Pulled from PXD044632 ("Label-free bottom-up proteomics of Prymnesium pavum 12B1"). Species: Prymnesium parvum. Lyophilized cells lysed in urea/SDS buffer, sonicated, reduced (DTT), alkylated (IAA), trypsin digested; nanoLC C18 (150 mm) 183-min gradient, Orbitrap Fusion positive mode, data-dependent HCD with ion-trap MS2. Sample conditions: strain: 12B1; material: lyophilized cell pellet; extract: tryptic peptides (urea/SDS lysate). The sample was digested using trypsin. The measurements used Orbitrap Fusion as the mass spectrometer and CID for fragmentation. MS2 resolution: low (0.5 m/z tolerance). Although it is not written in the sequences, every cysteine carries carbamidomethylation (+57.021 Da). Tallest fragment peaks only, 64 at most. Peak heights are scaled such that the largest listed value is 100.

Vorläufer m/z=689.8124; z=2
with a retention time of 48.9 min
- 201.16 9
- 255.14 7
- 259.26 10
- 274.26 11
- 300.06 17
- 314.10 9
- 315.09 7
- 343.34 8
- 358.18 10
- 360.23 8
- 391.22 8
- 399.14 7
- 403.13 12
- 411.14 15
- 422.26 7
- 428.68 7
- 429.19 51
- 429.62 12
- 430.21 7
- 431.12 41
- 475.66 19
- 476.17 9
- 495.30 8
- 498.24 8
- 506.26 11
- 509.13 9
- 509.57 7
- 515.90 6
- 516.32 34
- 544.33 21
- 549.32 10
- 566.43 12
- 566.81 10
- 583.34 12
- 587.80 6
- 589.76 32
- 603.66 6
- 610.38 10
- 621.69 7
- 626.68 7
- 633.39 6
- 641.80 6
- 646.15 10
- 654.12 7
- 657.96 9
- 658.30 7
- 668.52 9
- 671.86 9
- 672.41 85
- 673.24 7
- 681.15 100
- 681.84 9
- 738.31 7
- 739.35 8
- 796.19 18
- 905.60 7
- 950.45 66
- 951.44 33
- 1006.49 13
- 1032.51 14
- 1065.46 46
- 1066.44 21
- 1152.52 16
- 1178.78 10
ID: SILDPDQTSSCR
Probability correct: 99%
Mods: only the fixed ones | Calculated monoisotopic mass: 1377.6194 Da | Cleavages seen: 7 of 11 | Protein: Anaphase-promoting complex subunit 4 WD40 domain-containing protein (AB1Y20_016554, A0AB34IA41) | Protein's organism: Prymnesium parvum
Fragment matches: precursor-18^2 (681.15) | y8 (950.45) | b4 (429.19) | y9 (1065.46) | y8 isotope (951.44) | y10^2 (589.76) | y9 isotope (1066.44) | y8^2 (475.66) | b4-18 (411.14) | y5 (610.38) | y10 (1178.78) | b2 (201.16) | y4 (509.13) | b3 (314.10) | a5 (498.24) | y3 (422.26) | y6 (738.31)